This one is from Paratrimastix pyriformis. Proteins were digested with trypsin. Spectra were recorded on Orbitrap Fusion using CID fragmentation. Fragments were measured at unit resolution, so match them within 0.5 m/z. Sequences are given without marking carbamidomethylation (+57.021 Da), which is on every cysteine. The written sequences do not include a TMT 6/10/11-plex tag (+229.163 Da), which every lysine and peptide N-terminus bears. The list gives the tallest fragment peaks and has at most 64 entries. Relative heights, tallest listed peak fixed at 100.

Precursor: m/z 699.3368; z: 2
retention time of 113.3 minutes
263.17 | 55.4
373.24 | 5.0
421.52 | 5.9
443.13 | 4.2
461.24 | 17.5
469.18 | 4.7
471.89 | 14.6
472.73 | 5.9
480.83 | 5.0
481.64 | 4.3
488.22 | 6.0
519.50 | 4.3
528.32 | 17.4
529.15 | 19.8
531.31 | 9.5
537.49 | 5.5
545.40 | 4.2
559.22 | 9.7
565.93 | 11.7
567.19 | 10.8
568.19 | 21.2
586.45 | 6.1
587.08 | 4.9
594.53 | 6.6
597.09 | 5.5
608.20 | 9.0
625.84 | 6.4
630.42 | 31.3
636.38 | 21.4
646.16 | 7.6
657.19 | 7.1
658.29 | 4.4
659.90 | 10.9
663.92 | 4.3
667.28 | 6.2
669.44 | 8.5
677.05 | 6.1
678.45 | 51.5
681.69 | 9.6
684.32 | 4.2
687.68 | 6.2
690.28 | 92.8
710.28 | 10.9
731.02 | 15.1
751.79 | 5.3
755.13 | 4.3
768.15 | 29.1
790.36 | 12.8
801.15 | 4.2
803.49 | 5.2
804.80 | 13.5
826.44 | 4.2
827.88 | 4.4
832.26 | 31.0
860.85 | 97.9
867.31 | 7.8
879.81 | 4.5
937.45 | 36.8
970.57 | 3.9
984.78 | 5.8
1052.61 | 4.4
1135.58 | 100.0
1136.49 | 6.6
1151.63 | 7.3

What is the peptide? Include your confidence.
DSVVCM[Oxidation]PTPF, 0.99

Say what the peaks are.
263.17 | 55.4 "y2"
373.24 | 5.0 "n/a"
421.52 | 5.9 "n/a"
443.13 | 4.2 "n/a"
461.24 | 17.5 "y4"
469.18 | 4.7 "n/a"
471.89 | 14.6 "n/a"
472.73 | 5.9 "n/a"
480.83 | 5.0 "n/a"
481.64 | 4.3 "n/a"
488.22 | 6.0 "n/a"
519.50 | 4.3 "n/a"
528.32 | 17.4 "n/a"
529.15 | 19.8 "n/a"
531.31 | 9.5 "b3"
537.49 | 5.5 "n/a"
545.40 | 4.2 "n/a"
559.22 | 9.7 "n/a"
565.93 | 11.7 "n/a"
567.19 | 10.8 "n/a"
568.19 | 21.2 "n/a"
586.45 | 6.1 "n/a"
587.08 | 4.9 "n/a"
594.53 | 6.6 "n/a"
597.09 | 5.5 "n/a"
608.20 | 9.0 "y5"
625.84 | 6.4 "n/a"
630.42 | 31.3 "b4"
636.38 | 21.4 "n/a"
646.16 | 7.6 "n/a"
657.19 | 7.1 "n/a"
658.29 | 4.4 "n/a"
659.90 | 10.9 "n/a"
663.92 | 4.3 "n/a"
667.28 | 6.2 "n/a"
669.44 | 8.5 "n/a"
677.05 | 6.1 "n/a"
678.45 | 51.5 "n/a"
681.69 | 9.6 "n/a"
684.32 | 4.2 "n/a"
687.68 | 6.2 "n/a"
690.28 | 92.8 "p-H2O 2+"
710.28 | 10.9 "n/a"
731.02 | 15.1 "n/a"
751.79 | 5.3 "n/a"
755.13 | 4.3 "n/a"
768.15 | 29.1 "n/a"
790.36 | 12.8 "b5"
801.15 | 4.2 "n/a"
803.49 | 5.2 "n/a"
804.80 | 13.5 "n/a"
826.44 | 4.2 "n/a"
827.88 | 4.4 "n/a"
832.26 | 31.0 "n/a"
860.85 | 97.9 "n/a"
867.31 | 7.8 "y7"
879.81 | 4.5 "n/a"
937.45 | 36.8 "b6"
970.57 | 3.9 "n/a"
984.78 | 5.8 "n/a"
1052.61 | 4.4 "n/a"
1135.58 | 100.0 "b8"
1136.49 | 6.6 "b8 M+1"
1151.63 | 7.3 "n/a"

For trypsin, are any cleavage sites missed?
Count: 0.

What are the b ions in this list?
b3, b4, b5, b6 and b8.